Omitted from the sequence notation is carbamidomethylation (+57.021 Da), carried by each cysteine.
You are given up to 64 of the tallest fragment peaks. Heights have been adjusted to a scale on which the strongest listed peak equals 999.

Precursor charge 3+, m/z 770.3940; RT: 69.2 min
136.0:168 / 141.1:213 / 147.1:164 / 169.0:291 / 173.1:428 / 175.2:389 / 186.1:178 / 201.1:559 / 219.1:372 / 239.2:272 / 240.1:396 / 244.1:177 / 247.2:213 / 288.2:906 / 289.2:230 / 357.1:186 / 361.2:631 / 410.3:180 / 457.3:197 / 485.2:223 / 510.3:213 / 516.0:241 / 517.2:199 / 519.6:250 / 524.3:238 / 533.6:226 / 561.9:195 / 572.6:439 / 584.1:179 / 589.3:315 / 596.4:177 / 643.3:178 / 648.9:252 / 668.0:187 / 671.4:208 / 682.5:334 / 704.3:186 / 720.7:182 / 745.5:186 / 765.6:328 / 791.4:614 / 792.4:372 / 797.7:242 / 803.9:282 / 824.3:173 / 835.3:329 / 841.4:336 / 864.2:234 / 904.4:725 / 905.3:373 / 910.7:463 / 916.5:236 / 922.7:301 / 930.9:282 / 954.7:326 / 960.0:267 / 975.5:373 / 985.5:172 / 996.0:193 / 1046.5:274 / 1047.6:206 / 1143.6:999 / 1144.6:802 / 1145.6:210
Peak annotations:
* 175.2 = y1
* 361.2 = y3
* 589.3 = y5
* 704.3 = y6
* 791.4 = y7
* 904.4 = y8
* 975.5 = y9
* 1046.5 = y10
* 1143.6 = y11
* 572.6 = y11^2
* 247.2 = b2
* 485.2 = b4
* 671.4 = b5
* 841.4 = b7
* 584.1 = b10^2
* 668.0 = b12^2
* 803.9 = b15^2
* 219.1 = a2
* 457.3 = a4
* 643.3 = a5
* 792.4 = y7 M+1
* 905.3 = y8 M+1
* 1047.6 = y10 M+1
* 1144.6 = y11 M+1
Sequences that fit: {"VFTHWGISHTPAALSDLDSVR": "99%"}
Chemical formula: C104H157N29O31
Theoretical neutral mass: 2308.1600 Da
Mass error: +0.1 ppm
Protein: Cystathionine gamma-synthase (metB, I7GDT7)
Location: 117-137
Protein's organism: Mycolicibacterium smegmatis

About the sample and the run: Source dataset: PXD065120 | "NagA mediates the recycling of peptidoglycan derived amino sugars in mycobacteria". Organism(s): Mycolicibacterium smegmatis. The sample: material: whole cells; medium: Middlebrook 7H9; time: mid-exponential phase (OD600 0.8); genotype: nagA deletion mutant. The sample was digested using trypsin. MS/MS acquired on Orbitrap Fusion. Low-resolution MS/MS; allow 0.5 m/z on fragment masses.